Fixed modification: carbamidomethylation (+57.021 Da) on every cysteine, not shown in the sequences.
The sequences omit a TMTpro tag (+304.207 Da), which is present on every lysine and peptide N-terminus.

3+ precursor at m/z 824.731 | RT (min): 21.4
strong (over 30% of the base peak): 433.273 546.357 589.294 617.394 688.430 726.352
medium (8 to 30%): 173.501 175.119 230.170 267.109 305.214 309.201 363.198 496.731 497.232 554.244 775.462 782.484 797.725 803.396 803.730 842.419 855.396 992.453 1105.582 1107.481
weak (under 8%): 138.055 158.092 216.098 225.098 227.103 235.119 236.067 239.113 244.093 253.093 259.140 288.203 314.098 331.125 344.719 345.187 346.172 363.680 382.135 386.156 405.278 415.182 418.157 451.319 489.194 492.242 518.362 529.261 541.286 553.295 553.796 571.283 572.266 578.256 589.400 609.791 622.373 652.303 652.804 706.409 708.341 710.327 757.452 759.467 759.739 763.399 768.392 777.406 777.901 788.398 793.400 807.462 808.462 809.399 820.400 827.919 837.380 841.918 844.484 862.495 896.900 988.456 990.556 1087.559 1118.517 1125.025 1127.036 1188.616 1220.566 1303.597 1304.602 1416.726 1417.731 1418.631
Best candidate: QLAASSQDM[Oxidation]IDHEHPESTR, probability 99%
Mods: oxidation on M9 | Calculated mass: 2471.1672 Da | Share of listed intensity explained: 72% | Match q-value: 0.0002 | Neutral mass: 2471.171 Da
Assigned peaks:
m/z 175.12: y1
m/z 363.20: y3
m/z 492.24: y4
m/z 589.29: y5
m/z 726.35: y6
m/z 363.68: y6^2
m/z 855.40: y7
m/z 992.45: y8
m/z 496.73: y8^2
m/z 1107.48: y9
m/z 554.24: y9^2
m/z 1220.57: y10
m/z 433.27: b1
m/z 546.36: b2
m/z 617.39: b3
m/z 688.43: b4
m/z 775.46: b5
m/z 862.50: b6
m/z 990.56: b7
m/z 1105.58: b8
m/z 809.40: b12^2
m/z 158.09: y1-NH3
m/z 259.14: y2-NH3
m/z 345.19: y3-H2O
m/z 346.17: y3-NH3
m/z 571.28: y5-H2O
m/z 572.27: y5-NH3
m/z 708.34: y6-H2O
m/z 837.38: y7-H2O
m/z 1303.60: y11-CH4SO
m/z 1418.63: y12-CH4SO
m/z 757.45: b5-H2O
m/z 844.48: b6-H2O
m/z 1188.62: b9-CH4SO
m/z 1416.73: b11-CH4SO
m/z 405.28: a1
m/z 518.36: a2
m/z 589.40: a3
m/z 803.40: precursor-CH4SO^3
m/z 216.10: int SQ
m/z 225.10: int DH-CO
m/z 227.10: int PE
m/z 235.12: int HP
m/z 239.11: int HE-CO
m/z 244.09: int QD
m/z 253.09: int DH
m/z 267.11: int HE
m/z 331.13: int SQD
m/z 382.14: int DHE
m/z 415.18: int PEST
m/z 418.16: int SSQD
m/z 305.21: tag ion
m/z 497.23: y8^2 iso1
m/z 1304.60: y11-CH4SO iso1
m/z 1417.73: b11-CH4SO iso1

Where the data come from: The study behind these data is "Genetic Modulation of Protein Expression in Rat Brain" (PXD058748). The sample originates from Rattus norvegicus. Recorded for this sample: material: whole brain. The digesting enzyme was trypsin. Spectra from Orbitrap Fusion, fragmentation method HCD.